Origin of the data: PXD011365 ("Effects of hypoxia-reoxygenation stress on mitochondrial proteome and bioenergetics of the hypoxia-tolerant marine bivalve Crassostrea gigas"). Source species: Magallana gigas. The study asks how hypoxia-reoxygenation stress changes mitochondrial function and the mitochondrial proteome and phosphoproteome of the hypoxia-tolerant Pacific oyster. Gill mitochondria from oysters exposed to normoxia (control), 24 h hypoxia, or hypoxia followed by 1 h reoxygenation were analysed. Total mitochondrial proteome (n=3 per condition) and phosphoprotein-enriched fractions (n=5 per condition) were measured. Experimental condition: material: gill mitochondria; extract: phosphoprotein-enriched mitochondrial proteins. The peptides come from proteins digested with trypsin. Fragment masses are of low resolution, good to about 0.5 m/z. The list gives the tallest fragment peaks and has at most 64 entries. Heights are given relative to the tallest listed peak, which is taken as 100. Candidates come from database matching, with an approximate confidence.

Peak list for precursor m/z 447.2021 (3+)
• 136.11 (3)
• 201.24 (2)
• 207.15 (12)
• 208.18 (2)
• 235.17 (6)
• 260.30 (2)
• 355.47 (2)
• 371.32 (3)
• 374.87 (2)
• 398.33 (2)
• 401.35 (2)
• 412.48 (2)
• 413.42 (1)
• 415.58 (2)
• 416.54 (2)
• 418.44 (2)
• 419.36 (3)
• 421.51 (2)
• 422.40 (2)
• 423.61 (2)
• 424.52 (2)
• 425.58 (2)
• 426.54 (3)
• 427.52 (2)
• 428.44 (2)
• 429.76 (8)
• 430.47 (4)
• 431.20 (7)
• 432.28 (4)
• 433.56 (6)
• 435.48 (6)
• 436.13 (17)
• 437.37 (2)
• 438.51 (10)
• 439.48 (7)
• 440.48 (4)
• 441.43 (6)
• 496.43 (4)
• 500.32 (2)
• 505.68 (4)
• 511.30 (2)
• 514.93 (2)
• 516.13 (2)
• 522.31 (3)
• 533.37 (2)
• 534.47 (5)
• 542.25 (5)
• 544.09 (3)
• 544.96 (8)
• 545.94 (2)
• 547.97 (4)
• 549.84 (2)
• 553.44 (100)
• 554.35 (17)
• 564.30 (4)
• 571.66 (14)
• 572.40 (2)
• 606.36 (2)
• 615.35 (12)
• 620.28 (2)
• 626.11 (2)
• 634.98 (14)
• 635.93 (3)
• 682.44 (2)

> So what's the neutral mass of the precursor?
That works out to 1338.584 Da: (m/z − 1.00728) × 3.

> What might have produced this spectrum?
AYNNETFSHEK - very strong

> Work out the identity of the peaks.
553.44 y9++, 634.98 y10++, 207.15 a2+ or y3++, 235.17 b2+, 496.43 y8++, 136.11 immonium Y